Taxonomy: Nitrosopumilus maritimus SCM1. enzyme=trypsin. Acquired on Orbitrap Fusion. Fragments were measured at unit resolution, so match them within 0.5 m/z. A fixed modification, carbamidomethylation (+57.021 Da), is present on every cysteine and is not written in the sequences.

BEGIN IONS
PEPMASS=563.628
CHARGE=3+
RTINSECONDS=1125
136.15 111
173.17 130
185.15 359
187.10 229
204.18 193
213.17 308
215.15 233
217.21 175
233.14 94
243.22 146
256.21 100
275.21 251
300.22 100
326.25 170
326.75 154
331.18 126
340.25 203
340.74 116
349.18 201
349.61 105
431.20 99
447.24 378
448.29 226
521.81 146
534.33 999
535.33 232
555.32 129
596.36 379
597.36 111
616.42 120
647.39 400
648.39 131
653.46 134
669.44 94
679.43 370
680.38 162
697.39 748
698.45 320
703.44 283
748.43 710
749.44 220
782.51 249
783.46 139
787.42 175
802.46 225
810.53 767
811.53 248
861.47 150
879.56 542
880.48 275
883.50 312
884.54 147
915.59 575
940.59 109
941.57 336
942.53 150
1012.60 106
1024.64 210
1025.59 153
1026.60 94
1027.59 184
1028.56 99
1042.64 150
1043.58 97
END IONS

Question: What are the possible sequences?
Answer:
1) VRPNETIMTISGDAGK (0.99)

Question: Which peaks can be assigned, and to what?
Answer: y2-NH3 187.10, y2 204.18, b2 256.21, y3 275.21, b6++ 349.18, y5 447.24, b9++ 521.81, y6 534.33, y6 isotope 535.33, b5 596.36, b5 isotope 597.36, y7 647.39, y7 isotope 648.39, b6-H2O 679.43, b6 697.39, b6 isotope 698.45, y8 748.43, y8 isotope 749.44, a7 782.51, b7 810.53, b7 isotope 811.53, y9-H2O 861.47, y9 879.56, y9 isotope 880.48, b8 941.57, b8 isotope 942.53, b9 1042.64, b9 isotope 1043.58

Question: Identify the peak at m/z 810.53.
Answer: The signal at m/z 810.53 corresponds to b7, namely the first 7 residues (VRPNETI), charge 1+.